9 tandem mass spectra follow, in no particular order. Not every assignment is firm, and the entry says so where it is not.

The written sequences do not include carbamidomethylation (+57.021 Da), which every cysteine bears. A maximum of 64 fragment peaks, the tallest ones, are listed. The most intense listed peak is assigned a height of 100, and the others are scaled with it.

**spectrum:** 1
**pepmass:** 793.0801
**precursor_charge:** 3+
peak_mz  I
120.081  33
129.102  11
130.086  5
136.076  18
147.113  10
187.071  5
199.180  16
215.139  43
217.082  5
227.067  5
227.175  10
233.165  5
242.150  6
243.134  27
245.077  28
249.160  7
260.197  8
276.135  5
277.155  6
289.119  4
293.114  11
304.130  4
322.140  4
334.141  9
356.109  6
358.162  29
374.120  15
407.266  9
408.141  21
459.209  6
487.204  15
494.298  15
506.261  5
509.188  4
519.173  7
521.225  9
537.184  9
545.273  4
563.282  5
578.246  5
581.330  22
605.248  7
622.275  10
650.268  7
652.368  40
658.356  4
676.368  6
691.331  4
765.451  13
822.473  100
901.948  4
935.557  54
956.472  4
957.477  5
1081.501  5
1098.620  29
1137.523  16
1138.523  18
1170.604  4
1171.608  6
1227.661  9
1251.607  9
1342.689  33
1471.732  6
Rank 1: (ac)-YSIGKSLLEDEYIGIASSFLK selected as M+2, probability 90%
Modifications: acetylation on the N-terminus
Share of listed intensity explained: 80%
Explained peaks: 120.081: imm F | 129.102: y1-H2O | 130.086: y1-NH3 | 136.076: imm Y | 147.113: y1 | 199.180: int LL-CO | 215.139: int LE-CO | 217.082: int ED-CO | 227.067: int ED-H2O | 227.175: int LL | 242.150: int GIA | 243.134: int LE | 245.077: int ED | 249.160: int YI-CO | 260.197: y2 | 277.155: int YI | 293.114: b2 | 304.130: int SSF-H2O | 322.140: int SSF | 356.109: int EDE-H2O | 358.162: int LED | 374.120: int EDE | 407.266: y3 | 408.141: int DEY | 487.204: int LEDE | 494.298: y4 | 521.225: int DEYI | 537.184: int EDEY | 581.330: y5 | 652.368: y6 | 765.451: y7 | 822.473: y8 | 935.557: y9 | 1098.620: y10 | 1227.661: y11 | 1342.689: y12 | 1471.732: y13

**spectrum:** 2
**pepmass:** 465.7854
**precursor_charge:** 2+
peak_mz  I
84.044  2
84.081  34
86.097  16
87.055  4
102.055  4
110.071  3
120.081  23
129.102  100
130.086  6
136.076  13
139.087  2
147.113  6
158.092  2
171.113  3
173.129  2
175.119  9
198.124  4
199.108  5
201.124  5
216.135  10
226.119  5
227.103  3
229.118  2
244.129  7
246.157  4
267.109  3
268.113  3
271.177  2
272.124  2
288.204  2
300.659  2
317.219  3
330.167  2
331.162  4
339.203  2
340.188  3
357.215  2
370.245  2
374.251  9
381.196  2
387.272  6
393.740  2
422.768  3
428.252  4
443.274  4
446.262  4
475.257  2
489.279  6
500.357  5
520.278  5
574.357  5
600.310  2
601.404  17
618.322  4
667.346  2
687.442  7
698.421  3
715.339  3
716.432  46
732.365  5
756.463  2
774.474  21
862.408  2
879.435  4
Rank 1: no reliable match

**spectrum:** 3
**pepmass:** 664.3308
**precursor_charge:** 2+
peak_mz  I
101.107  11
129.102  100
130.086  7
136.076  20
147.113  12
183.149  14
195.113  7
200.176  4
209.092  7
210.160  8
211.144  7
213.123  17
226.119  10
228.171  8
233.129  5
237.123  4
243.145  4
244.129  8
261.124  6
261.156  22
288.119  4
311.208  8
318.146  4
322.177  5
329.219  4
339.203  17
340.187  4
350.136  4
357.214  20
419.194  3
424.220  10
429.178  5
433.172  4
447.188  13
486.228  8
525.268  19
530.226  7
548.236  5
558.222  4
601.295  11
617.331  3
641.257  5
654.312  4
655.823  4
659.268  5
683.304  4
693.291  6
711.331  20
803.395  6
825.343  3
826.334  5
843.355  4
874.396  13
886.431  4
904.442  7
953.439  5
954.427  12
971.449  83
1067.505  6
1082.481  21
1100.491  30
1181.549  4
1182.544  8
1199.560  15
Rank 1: unidentified

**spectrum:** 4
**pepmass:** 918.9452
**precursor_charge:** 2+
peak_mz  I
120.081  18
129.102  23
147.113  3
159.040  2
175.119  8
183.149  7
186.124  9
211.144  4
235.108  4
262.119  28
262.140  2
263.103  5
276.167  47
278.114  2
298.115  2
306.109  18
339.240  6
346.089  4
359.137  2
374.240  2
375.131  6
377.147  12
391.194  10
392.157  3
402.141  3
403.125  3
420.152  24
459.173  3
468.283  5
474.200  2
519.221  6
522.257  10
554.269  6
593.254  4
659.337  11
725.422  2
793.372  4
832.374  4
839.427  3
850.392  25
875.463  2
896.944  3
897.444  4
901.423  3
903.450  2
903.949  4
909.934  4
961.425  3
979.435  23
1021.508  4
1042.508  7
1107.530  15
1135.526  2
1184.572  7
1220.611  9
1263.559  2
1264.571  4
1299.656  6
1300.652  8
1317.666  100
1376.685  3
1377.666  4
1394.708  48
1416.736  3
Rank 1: none found

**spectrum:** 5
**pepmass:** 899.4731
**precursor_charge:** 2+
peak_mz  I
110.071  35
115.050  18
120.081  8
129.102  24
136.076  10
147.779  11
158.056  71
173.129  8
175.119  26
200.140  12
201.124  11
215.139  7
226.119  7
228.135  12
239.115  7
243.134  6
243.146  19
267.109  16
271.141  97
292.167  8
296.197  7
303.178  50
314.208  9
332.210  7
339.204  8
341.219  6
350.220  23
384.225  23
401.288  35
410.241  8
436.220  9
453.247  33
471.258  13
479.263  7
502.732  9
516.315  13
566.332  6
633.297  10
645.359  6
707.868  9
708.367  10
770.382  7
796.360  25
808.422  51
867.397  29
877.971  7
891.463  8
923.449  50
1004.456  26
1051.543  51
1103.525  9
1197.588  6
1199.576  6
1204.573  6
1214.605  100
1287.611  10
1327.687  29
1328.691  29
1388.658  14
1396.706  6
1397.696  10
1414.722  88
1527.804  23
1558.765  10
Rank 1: (ac)-N(deam)LLSIYKDYEDLIR, probability 99%
Modifications: acetylation on the N-terminus and deamidation on N1
Precursor error: +6.7 ppm
Share of listed intensity explained: 46%
Explained peaks: 136.076: imm Y | 173.129: int LS-CO | 175.119: y1 | 201.124: int LS | 243.134: a2 | 292.167: int YK | 296.197: int LLS-H2O | 314.208: int LLS | 401.288: y3 | 516.315: y4 | 633.297: b10-NH3²⁺ | 645.359: y5 | 707.868: y11²⁺ | 708.367: y11²⁺ isotope | 808.422: y6 | 923.449: y7 | 1051.543: y8 | 1197.588: y9-NH3 | 1214.605: y9 | 1327.687: y10 | 1328.691: y10 isotope | 1396.706: y11-H2O | 1397.696: y11-H2O isotope | 1414.722: y11 | 1527.804: y12

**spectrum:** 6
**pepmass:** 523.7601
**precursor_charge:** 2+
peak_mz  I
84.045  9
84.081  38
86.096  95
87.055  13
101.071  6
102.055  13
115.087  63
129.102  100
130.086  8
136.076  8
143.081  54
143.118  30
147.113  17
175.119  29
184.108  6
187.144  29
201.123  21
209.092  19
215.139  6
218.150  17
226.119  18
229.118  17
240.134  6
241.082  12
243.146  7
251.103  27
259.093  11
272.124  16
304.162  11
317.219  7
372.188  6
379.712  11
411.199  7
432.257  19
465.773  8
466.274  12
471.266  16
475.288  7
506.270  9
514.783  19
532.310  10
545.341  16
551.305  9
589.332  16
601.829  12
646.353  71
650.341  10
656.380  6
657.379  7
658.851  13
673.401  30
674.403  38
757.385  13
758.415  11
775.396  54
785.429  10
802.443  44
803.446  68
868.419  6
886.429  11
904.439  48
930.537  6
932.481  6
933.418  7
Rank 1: (ac)-VEEGGGGTVAK selected as M+1, probability 90%
Modifications: acetylation on the N-terminus
Share of listed intensity explained: 34%
Explained peaks: 84.045: imm E-H2O | 84.081: imm K-NH3 | 102.055: imm E | 129.102: y1-H2O | 130.086: y1-NH3 | 147.113: y1 | 201.123: y2-NH3 | 218.150: y2 | 317.219: y3 | 475.288: y5 | 532.310: y6 | 589.332: y7 | 646.353: y8 | 757.385: y9-H2O | 775.396: y9 | 886.429: y10-H2O | 904.439: y10

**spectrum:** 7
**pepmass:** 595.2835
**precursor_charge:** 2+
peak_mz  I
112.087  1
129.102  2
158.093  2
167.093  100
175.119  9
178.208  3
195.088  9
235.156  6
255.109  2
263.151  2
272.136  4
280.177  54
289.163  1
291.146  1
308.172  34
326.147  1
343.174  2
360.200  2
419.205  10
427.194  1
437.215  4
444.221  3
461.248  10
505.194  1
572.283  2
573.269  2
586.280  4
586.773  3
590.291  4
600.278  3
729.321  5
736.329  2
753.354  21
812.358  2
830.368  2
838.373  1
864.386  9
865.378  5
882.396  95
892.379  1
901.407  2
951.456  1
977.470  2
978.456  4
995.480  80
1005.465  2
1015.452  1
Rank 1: no peptide assigned

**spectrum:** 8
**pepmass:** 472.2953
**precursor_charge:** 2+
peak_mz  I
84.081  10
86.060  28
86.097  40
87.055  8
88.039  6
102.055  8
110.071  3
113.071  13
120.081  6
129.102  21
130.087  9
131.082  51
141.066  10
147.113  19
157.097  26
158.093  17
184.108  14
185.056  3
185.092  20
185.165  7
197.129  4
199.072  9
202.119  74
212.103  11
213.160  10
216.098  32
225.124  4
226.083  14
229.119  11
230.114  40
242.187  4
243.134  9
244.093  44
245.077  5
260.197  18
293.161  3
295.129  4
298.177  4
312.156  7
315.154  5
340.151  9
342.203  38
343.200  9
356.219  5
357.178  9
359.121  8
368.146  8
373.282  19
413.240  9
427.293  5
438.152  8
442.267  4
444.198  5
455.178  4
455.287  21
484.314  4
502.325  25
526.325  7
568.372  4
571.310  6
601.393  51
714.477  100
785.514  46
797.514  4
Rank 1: LN(deam)LIN(deam)IKL selected as M+1, probability 90%
Modifications: deamidation on N2 and deamidation on N5
Share of listed intensity explained: 30%
Explained peaks: 84.081: imm K-NH3 | 86.097: imm L/I | 229.119: b2 | 242.187: y2-H2O | 260.197: y2 | 342.203: b3 | 373.282: y3 | 427.293: a4 | 455.287: b4 | 601.393: y5 | 714.477: y6

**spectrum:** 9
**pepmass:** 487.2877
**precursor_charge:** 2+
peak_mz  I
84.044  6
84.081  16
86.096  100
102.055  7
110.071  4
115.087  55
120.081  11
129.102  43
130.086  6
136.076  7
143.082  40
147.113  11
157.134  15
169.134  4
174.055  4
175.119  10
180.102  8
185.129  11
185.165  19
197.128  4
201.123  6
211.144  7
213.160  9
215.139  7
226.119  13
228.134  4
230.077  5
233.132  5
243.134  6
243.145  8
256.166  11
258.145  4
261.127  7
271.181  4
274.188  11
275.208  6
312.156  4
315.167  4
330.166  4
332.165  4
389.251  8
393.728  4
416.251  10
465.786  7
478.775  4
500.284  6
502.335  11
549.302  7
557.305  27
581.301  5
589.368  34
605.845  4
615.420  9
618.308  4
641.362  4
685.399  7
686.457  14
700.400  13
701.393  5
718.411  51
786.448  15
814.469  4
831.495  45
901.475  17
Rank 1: (ac)-VLESLNKK selected as M+1, probability 90%
Modifications: acetylation on the N-terminus
Share of listed intensity explained: 47%
Explained peaks: 84.044: imm E-H2O | 84.081: imm K-NH3 | 86.096: imm L/I | 102.055: imm E | 129.102: y1-H2O | 130.086: y1-NH3 | 147.113: y1 | 275.208: y2 | 312.156: int LES-H2O | 315.167: int SLN | 330.166: int LES | 389.251: y3 | 416.251: y7²⁺ | 502.335: y4 | 589.368: y5 | 700.400: y6-H2O | 701.393: y6-H2O isotope | 718.411: y6 | 814.469: y7-NH3 | 831.495: y7

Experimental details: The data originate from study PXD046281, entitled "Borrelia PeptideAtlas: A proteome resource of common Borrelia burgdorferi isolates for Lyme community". Sample organism: Borreliella burgdorferi. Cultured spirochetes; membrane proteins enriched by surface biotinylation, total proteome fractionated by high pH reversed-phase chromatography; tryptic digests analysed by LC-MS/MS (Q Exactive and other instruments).